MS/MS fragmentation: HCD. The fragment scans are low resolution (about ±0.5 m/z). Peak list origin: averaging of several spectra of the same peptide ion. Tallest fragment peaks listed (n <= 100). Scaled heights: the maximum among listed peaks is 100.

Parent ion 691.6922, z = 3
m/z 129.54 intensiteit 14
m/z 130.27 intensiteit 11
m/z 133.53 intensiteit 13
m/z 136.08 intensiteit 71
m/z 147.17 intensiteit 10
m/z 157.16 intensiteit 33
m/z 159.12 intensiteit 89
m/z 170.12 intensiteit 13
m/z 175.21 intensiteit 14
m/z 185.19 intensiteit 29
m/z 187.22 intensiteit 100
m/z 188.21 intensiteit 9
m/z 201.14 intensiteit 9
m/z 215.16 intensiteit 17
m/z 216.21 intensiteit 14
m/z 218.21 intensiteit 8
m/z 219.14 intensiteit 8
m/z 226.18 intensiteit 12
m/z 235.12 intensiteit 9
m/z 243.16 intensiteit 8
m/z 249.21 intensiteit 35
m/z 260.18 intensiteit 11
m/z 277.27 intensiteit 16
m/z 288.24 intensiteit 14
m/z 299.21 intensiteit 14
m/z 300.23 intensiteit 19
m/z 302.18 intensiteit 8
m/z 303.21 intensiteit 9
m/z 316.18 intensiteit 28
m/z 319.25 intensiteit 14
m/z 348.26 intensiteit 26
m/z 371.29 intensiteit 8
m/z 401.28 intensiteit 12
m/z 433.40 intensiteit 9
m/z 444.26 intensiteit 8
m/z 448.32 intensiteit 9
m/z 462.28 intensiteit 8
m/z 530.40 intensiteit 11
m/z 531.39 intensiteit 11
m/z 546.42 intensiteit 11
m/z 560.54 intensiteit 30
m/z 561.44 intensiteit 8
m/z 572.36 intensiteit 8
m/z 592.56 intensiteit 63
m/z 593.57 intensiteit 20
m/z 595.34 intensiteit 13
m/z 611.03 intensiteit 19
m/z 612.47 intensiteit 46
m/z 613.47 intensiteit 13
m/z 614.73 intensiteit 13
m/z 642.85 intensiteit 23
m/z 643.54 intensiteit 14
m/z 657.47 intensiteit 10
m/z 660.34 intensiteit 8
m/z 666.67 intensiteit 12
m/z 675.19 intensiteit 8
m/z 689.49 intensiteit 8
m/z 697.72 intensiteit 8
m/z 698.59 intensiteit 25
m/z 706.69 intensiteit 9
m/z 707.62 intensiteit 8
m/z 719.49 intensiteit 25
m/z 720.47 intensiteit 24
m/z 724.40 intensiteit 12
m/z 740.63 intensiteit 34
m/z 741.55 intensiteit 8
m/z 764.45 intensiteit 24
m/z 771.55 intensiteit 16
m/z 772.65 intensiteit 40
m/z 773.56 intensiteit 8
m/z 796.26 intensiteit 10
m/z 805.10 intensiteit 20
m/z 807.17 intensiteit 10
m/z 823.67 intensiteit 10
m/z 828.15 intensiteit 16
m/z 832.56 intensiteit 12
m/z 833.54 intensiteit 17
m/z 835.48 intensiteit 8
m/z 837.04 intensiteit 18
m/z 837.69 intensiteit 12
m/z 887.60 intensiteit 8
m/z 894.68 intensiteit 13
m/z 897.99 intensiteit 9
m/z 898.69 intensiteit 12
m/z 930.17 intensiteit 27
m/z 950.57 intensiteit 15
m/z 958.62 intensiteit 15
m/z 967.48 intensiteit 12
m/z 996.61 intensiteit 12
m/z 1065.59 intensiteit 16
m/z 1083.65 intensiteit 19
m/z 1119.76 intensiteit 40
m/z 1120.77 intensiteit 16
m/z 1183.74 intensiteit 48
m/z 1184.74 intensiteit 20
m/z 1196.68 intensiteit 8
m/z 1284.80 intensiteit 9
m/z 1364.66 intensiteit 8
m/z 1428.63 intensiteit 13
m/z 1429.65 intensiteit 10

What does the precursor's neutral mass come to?
Using (m/z − 1.00728) × 3, the mass is 2072.055 Da.

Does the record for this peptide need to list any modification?
Yes, it has oxidation on M11.

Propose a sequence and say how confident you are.
TLWEMQTPQAM[Oxidation]KPNLLR
Conf.: almost certain, 99%

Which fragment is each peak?
187.22 a2; 159.12 immonium W; 592.56 y10^2; 1183.74 y10; 612.47 y5; 772.65 y13^2; 740.63 y6; 157.16 y1-H2O; 930.17 y15^2; 642.85 y11^2; 1184.74 y10 isotope; 837.04 y14^2 or b14^2; 215.16 b2; 828.15 b14-H2O^2 or y14-H2O^2; 958.62 y8; 175.21 y1; 288.24 y2; 613.47 y5 isotope; 401.28 y3 or b3; 530.40 b4; 1284.80 y11; 887.60 y7; 741.55 y6 isotope

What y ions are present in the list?
y1, y2, y5, y6, y7, y8, y10, y11, y13 and y15.

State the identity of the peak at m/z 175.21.
Peak at m/z 175.21, assigned y1: the last residue (R), charge 1+.

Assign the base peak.
m/z 187.22 corresponds to a2, i.e. the first 2 residues (TL), charge 1+, minus CO.